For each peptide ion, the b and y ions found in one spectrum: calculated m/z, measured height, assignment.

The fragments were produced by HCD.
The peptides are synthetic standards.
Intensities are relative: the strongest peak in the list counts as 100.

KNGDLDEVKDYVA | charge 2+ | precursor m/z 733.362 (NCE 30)
pic 189.123 / 27 = y2
pic 243.145 / 13 = b2
pic 300.167 / 3 = b3
pic 352.187 / 3 = y3
pic 415.194 / 24 = b4
pic 500.259 / 8 = b9^2
pic 528.278 / 14 = b5
pic 557.772 / 100 = b10^2
pic 595.309 / 30 = y5
pic 639.304 / 95 = b11^2
pic 643.305 / 32 = b6
pic 688.838 / 62 = b12^2
pic 694.377 / 8 = y6
pic 772.347 / 34 = b7
pic 823.420 / 6 = y7
pic 871.416 / 81 = b8
pic 938.447 / 6 = y8
pic 999.511 / 29 = b9
pic 1051.531 / 4 = y9
pic 1114.537 / 21 = b10
pic 1223.579 / 4 = y11
pic 1277.601 / 8 = b11
pic 1337.622 / 10 = y12

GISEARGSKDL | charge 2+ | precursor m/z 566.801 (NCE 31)
pic 132.102 / 4 = y1
pic 171.113 / 25 = b2
pic 247.129 / 13 = y2
pic 258.145 / 7 = b3
pic 373.711 / 4 = y7^2
pic 375.224 / 4 = y3
pic 387.187 / 1 = b4
pic 438.233 / 3 = y8^2
pic 443.741 / 3 = b9^2
pic 481.749 / 41 = y9^2
pic 501.254 / 50 = b10^2
pic 519.277 / 2 = y5
pic 538.291 / 4 = y10^2
pic 614.326 / 5 = b6
pic 671.347 / 2 = b7
pic 675.378 / 5 = y6
pic 746.416 / 19 = y7
pic 758.379 / 8 = b8
pic 875.458 / 16 = y8
pic 886.474 / 23 = b9
pic 962.490 / 100 = y9
pic 1001.501 / 6 = b10

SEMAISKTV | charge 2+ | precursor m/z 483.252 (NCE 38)
pic 118.086 / 8 = y1
pic 217.082 / 100 = b2
pic 219.134 / 14 = y2
pic 347.229 / 18 = y3
pic 348.122 / 20 = b3
pic 419.159 / 7 = b4
pic 434.261 / 20 = y4
pic 547.345 / 10 = y5
pic 618.382 / 12 = y6
pic 749.423 / 4 = y7

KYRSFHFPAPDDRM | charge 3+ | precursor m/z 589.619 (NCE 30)
pic 150.058 / 19 = y1
pic 306.159 / 11 = y2
pic 317.137 / 10 = y5^2
pic 352.655 / 3 = y6^2
pic 401.182 / 26 = y7^2
pic 410.217 / 55 = b6^2
pic 421.186 / 23 = y3
pic 474.716 / 7 = y8^2
pic 483.751 / 80 = b7^2
pic 532.277 / 9 = b8^2
pic 567.796 / 12 = b9^2
pic 633.266 / 45 = y5
pic 682.367 / 4 = b5
pic 704.303 / 13 = y6
pic 801.356 / 100 = y7
pic 819.426 / 21 = b6
pic 819.878 / 7 = y13^2
pic 948.424 / 7 = y8
pic 966.494 / 20 = b7

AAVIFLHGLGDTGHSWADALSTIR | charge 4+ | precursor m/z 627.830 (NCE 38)
pic 143.081 / 69 = b2
pic 175.119 / 34 = y1
pic 242.150 / 42 = b3
pic 288.203 / 14 = y2
pic 355.234 / 4 = b4
pic 389.251 / 23 = y3
pic 476.283 / 100 = y4
pic 589.367 / 31 = y5
pic 628.823 / 22 = y11^2
pic 631.978 / 34 = y18^3
pic 657.333 / 5 = y12^2
pic 660.404 / 66 = y6
pic 669.673 / 5 = y19^3
pic 695.367 / 6 = b14^2
pic 707.857 / 14 = y13^2
pic 718.696 / 8 = y20^3
pic 738.883 / 5 = b15^2
pic 756.390 / 11 = y21^3
pic 775.431 / 60 = y7
pic 793.882 / 19 = y15^2
pic 846.468 / 83 = y8
pic 850.424 / 14 = y16^2
pic 878.934 / 66 = y17^2
pic 924.955 / 10 = b18^2
pic 947.464 / 49 = y18^2
pic 1004.006 / 8 = y19^2
pic 1032.547 / 63 = y9
pic 1077.540 / 5 = y20^2
pic 1119.579 / 84 = y10
pic 1256.638 / 8 = y11
pic 1313.660 / 7 = y12
pic 1414.707 / 5 = y13
pic 1586.756 / 6 = y15

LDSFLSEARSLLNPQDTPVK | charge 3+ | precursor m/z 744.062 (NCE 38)
pic 147.113 / 47 = y1
pic 229.118 / 79 = b2
pic 246.181 / 16 = y2
pic 316.150 / 33 = b3
pic 343.234 / 100 = y3
pic 392.714 / 9 = y7^2
pic 444.282 / 50 = y4
pic 463.219 / 8 = b4
pic 559.309 / 12 = y5
pic 687.367 / 6 = y6
pic 719.904 / 12 = y13^2
pic 784.420 / 67 = y7
pic 784.426 / 67 = y14^2
pic 827.942 / 21 = y15^2
pic 884.484 / 18 = y16^2
pic 898.463 / 17 = y8
pic 958.018 / 3 = y17^2
pic 993.002 / 2 = b18^2
pic 1001.534 / 12 = y18^2
pic 1011.547 / 7 = y9
pic 1059.047 / 3 = y19^2
pic 1106.548 / 9 = b10
pic 1219.632 / 17 = b11
pic 1332.716 / 3 = b12
pic 1446.759 / 2 = b13

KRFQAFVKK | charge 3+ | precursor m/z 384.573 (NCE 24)
pic 147.113 / 45 = y1
pic 261.176 / 8 = y4^2
pic 275.208 / 14 = y2
pic 280.669 / 4 = b4^2
pic 296.694 / 3 = y5^2
pic 316.187 / 6 = b5^2
pic 374.276 / 23 = y3
pic 389.722 / 11 = b6^2
pic 434.258 / 4 = y7^2
pic 439.256 / 13 = b7^2
pic 503.303 / 33 = b8^2
pic 512.309 / 100 = y8^2
pic 521.345 / 32 = y4
pic 560.330 / 3 = b4
pic 592.382 / 20 = y5
pic 631.367 / 4 = b5
pic 778.436 / 11 = b6
pic 867.509 / 2 = y7
pic 877.504 / 31 = b7

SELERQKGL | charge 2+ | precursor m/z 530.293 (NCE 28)
pic 132.102 / 5 = y1
pic 189.123 / 25 = y2
pic 217.082 / 100 = b2
pic 301.193 / 1 = y5^2
pic 317.218 / 15 = y3
pic 330.166 / 18 = b3
pic 365.714 / 6 = y6^2
pic 372.188 / 1 = b6^2
pic 422.256 / 80 = y7^2
pic 436.235 / 32 = b7^2
pic 445.277 / 4 = y4
pic 459.209 / 6 = b4
pic 464.746 / 59 = b8^2
pic 486.777 / 20 = y8^2
pic 601.378 / 24 = y5
pic 615.310 / 13 = b5
pic 730.421 / 33 = y6
pic 743.368 / 23 = b6
pic 843.505 / 47 = y7
pic 871.463 / 24 = b7
pic 928.485 / 2 = b8
pic 972.547 / 1 = y8

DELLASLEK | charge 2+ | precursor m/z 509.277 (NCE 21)
pic 147.113 / 4 = y1
pic 245.077 / 100 = b2
pic 276.155 / 3 = y2
pic 330.700 / 1 = y6^2
pic 358.161 / 55 = b3
pic 387.242 / 13 = y7^2
pic 389.239 / 3 = y3
pic 451.763 / 1 = y8^2
pic 471.245 / 16 = b4
pic 476.271 / 18 = y4
pic 542.282 / 5 = b5
pic 547.309 / 68 = y5
pic 629.314 / 1 = b6
pic 660.393 / 76 = y6
pic 742.398 / 1 = b7
pic 773.477 / 69 = y7
pic 871.441 / 1 = b8
pic 902.519 / 1 = y8